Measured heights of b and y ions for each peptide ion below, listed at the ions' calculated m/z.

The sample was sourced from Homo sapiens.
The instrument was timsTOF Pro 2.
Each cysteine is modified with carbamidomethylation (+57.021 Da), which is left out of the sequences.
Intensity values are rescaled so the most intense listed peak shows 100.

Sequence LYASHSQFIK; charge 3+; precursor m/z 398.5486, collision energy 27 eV
260.197 45 y2
407.265 29 y3
423.727 49 y7²⁺
459.246 100 y8²⁺
535.324 44 y4
622.356 25 y5
659.315 35 b6
759.415 33 y6
846.447 32 y7
917.484 10 y8

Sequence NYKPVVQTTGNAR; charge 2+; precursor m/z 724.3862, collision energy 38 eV
278.114 6 b2
360.199 40 y3
406.208 67 b3
417.220 64 y4
518.268 54 y5
602.330 42 b5
619.316 79 y6
701.398 55 b6
747.374 55 y7
846.443 74 y8
945.511 38 y9
1042.564 100 y10
1170.659 42 y11
1202.616 45 b11
1273.654 6 b12

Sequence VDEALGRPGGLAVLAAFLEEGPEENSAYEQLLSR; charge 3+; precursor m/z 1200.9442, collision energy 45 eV
262.151 83 y2
344.145 42 b3
375.235 58 y3
415.182 62 b4
488.319 77 y4
490.264 36 y8²⁺
528.266 91 b5
568.807 57 b12²⁺
590.801 69 y10²⁺
616.378 31 y5
618.341 47 b13²⁺
674.883 69 b14²⁺
710.401 78 b15²⁺
741.389 53 b7
745.420 56 y6
745.920 75 b16²⁺
768.370 71 y13²⁺
796.881 73 y14²⁺
819.454 50 b17²⁺
861.402 79 y15²⁺
875.996 62 b18²⁺
908.484 34 y7
925.924 70 y16²⁺
940.517 66 b19²⁺
952.485 29 b10
979.521 64 y8
982.466 56 y17²⁺
1005.039 67 b20²⁺
1033.549 57 b21²⁺
1066.553 44 y9
1082.076 45 b22²⁺
1127.037 33 y20²⁺
1136.606 36 b12
1146.597 50 b23²⁺
1180.596 34 y10
1183.579 90 y21²⁺
1211.118 74 b24²⁺
1235.674 17 b13
1268.140 36 b25²⁺
1268.632 47 y23²⁺
1309.638 38 y11
1311.656 48 b26²⁺
1347.174 42 b27²⁺
1348.758 55 b14
1353.685 100 y25²⁺
1419.795 15 b15
1430.722 41 y27²⁺
1493.227 36 b29²⁺
1535.734 64 y13
1537.283 47 y29²⁺
1592.755 46 y14
1613.799 49 b31²⁺
1670.341 61 b32²⁺

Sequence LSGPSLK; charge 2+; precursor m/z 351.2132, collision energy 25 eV
258.145 22 b3
260.197 21 y2
347.229 16 y3
355.198 13 b4
442.230 9 b5
444.282 22 y4
501.303 28 y5
588.335 100 y6

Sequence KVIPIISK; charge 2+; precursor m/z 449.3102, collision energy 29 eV
228.171 20 b2
234.145 60 y2
341.255 28 b3
347.229 61 y3
438.307 31 b4
460.313 50 y4
551.392 64 b5
557.366 100 y5
664.476 27 b6
670.450 76 y6
751.508 25 b7
769.518 38 y7

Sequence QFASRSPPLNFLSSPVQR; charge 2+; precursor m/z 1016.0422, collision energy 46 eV
499.299 100 y4
586.331 20 y5
590.305 19 b5
673.363 32 y6
677.337 31 b6
774.389 27 b7
786.447 27 y7
871.442 12 b8
1245.637 38 b11
1358.722 24 b12
1445.754 15 b13
1532.786 16 b14